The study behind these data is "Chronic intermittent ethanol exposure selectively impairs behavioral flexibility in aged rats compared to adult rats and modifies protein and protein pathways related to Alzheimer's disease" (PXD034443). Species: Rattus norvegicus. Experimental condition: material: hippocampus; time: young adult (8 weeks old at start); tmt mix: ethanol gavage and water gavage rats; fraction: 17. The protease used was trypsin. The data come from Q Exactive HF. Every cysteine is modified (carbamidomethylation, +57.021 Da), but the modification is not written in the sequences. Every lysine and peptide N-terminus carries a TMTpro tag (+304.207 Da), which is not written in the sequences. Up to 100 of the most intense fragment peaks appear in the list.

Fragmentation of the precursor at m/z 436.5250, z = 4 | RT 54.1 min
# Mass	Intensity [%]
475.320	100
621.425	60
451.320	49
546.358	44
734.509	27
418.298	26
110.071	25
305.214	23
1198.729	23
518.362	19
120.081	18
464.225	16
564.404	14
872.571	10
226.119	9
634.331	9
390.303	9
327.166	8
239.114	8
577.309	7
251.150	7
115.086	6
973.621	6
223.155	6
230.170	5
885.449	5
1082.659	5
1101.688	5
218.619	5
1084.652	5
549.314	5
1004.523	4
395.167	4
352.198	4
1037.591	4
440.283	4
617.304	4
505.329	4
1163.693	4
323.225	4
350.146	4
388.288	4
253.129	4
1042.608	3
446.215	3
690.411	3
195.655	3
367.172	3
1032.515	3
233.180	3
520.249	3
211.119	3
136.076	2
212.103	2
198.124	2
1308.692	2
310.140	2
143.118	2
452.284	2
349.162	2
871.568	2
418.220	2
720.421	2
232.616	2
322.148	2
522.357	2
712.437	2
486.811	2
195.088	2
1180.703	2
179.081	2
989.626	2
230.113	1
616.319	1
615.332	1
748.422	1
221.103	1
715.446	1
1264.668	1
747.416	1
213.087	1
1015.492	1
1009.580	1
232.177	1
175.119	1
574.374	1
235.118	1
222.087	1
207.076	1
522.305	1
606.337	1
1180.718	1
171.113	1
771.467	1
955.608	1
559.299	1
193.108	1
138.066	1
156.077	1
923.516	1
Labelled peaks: 451.32 = y1 +K | 564.40 = y2 +L | 621.43 = y3 +G | 734.51 = y4 +L | 871.57 = y5 +H | 486.81 = y6++ +T | 418.30 = b1 +L | 475.32 = b2 +G | 546.36 = b3 +A | 771.47 = b5 +PQ | 1009.58 = b7 +TH | 1082.66 = y7-H2O | 1180.70 = y8-NH3 | 390.30 = a1 | 518.36 = a3 | 143.12 = LG-CO internal | 171.11 = LG internal | 198.12 = PQ-CO internal | 211.12 = TH-CO internal | 212.10 = QT-H2O internal | 221.10 = TH-H2O internal | 223.16 = HL-CO internal | 226.12 = PQ internal | 230.11 = QT internal | 239.11 = TH internal | 251.15 = HL internal | 327.17 = PQT internal | 349.16 = QTH-H2O internal | 352.20 = THL internal | 367.17 = QTH internal | 464.23 = PQTH internal | 577.31 = PQTHL internal | 634.33 = PQTHLG internal | 110.07 = imm. H | 305.21 = whole tag
Peptide candidates:
* LGAPQTHLGLK | 99%
PTMs: only the fixed ones
Chemical formula: C67[13C]14H137N17[15N]4O20
Mass error: +0.5 ppm
Matched intensity: 71%
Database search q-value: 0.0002
Measured neutral mass: 1742.071 Da
Stretches of unproven order: P4-Q5